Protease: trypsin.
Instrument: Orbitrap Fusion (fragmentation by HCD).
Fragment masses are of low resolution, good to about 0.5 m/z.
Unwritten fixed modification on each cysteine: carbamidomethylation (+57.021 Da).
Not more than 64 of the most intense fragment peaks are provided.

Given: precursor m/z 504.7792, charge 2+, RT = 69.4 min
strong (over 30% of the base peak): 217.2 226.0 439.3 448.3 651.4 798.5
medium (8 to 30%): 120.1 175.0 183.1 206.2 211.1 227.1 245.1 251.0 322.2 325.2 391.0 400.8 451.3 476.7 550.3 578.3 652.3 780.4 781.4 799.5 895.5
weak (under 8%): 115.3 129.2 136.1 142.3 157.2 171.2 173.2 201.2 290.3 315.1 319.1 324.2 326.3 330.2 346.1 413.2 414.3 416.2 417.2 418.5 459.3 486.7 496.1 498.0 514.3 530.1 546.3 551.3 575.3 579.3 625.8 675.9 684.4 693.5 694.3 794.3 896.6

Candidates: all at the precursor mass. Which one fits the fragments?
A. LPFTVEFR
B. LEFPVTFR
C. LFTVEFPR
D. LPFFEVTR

Answer A: LPFTVEFR.

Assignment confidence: 99%
Ions assigned: y1 = 175.0 | y2 = 322.2 | y3 = 451.3 | y4 = 550.3 | y5 = 651.4 | y6 = 798.5 | y7 = 895.5 | y7++ = 448.3 | b2 = 211.1 | b4 = 459.3 | y1-H2O = 157.2 | y6-H2O = 780.4 | y7-H2O++ = 439.3 | a2 = 183.1 | a3 = 330.2 | F immonium = 120.1 | y4 iso1 = 551.3 | y5 iso1 = 652.3 | y6 iso1 = 799.5 | y7 iso1 = 896.6